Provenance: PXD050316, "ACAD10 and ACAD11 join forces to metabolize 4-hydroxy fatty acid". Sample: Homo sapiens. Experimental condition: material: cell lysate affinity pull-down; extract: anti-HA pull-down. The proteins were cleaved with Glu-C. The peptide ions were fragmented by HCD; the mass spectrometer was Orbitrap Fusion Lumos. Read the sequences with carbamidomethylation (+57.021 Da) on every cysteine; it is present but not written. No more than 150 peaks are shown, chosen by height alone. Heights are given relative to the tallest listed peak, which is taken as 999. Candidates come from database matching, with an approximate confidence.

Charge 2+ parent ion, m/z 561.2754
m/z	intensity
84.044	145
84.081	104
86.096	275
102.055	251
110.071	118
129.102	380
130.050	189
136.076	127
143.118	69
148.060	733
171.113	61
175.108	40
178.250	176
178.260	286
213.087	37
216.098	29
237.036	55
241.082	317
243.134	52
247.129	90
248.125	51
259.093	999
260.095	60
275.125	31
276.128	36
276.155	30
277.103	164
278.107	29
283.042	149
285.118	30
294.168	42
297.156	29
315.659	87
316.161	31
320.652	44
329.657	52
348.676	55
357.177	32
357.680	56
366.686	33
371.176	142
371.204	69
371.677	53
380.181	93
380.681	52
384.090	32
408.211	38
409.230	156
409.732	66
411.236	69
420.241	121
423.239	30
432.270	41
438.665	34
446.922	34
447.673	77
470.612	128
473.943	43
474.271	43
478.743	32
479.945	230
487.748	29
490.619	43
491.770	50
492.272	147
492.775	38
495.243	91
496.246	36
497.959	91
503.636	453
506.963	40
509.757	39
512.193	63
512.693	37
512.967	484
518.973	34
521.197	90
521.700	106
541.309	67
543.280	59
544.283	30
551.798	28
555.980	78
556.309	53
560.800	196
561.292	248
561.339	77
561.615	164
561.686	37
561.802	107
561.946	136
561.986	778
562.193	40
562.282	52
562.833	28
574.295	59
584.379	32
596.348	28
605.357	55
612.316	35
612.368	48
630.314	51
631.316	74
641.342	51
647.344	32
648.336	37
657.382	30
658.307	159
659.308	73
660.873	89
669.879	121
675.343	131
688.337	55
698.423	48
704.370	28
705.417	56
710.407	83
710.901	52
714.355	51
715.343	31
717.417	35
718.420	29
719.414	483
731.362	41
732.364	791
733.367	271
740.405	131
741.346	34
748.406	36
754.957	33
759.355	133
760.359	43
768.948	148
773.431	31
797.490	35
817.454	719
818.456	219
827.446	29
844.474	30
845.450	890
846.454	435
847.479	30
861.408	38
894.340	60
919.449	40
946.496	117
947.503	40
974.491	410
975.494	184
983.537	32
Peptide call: TTRNTTGIEE, 0.99
Modified residues: none
Mass error: +0.2 ppm
Share of listed intensity explained: 41%
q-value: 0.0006
Species: Homo sapiens
Measured neutral mass: 1120.536 Da
Matched peaks:
- 148.060: y(1) +E
- 277.103: y(2) +E
- 919.449: y(8)
- 574.295: b(5)
- 675.343: b(6) +T
- 732.364: b(7) +G
- 366.686: b(7)++
- 845.450: b(8) +I
- 974.491: b(9) +E
- 487.748: b(9)++
- 130.050: y(1)-H2O
- 259.093: y(2)-H2O
- 714.355: b(7)-H2O
- 715.343: b(7)-NH3
- 357.680: b(7)-H2O++
- 478.743: b(9)-H2O++
- 175.108: a(2)
- 647.344: a(6)
- 704.370: a(7)
- 817.454: a(8)
- 946.496: a(9)
- 84.044: immonium E-H2O
- 86.096: immonium L/I
- 102.055: immonium E
- 260.095: y(2)-H2O iso1
- 278.107: y(2) iso1
- 733.367: b(7) iso1
- 818.456: a(8) iso1
- 846.454: b(8) iso1
- 947.503: a(9) iso1
- 975.494: b(9) iso1